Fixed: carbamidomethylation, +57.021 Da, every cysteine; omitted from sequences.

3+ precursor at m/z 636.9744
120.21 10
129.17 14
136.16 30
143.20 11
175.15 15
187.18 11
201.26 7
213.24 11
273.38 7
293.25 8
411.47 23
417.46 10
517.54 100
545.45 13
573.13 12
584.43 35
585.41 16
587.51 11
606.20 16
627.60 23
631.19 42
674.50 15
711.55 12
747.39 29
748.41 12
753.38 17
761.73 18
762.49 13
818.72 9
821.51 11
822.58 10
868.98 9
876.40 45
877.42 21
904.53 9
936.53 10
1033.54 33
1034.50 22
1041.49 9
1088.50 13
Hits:
1. [+42.0106]-NRDGVYEPDFEKLER 0.35
Assignments:
| m/z | ion |
|---|---|
| 120.21 | imm. F |
| 129.17 | a1 |
| 136.16 | imm. Y |
| 175.15 | y1 |
| 273.38 | y4++ |
| 411.47 | y6++ |
| 517.54 | y8++ |
| 545.45 | y4 |
| 584.43 | b5 |
| 585.41 | b5 iso1 |
| 631.19 | p-H2O+++ |
| 674.50 | y5 |
| 747.39 | b6 |
| 748.41 | b6 iso1 |
| 821.51 | y6 |
| 876.40 | b7 |
| 877.42 | b7 iso1 |
| 936.53 | y7 |
| 1033.54 | y8 |
| 1034.50 | y8 iso1 |
| 1088.50 | b9 |

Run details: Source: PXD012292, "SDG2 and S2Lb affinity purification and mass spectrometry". Sample origin: Arabidopsis thaliana. For digestion, trypsin was used. The mass spectrometer used for acquisition was Orbitrap Fusion. Fragment masses are of low resolution, good to about 0.5 m/z.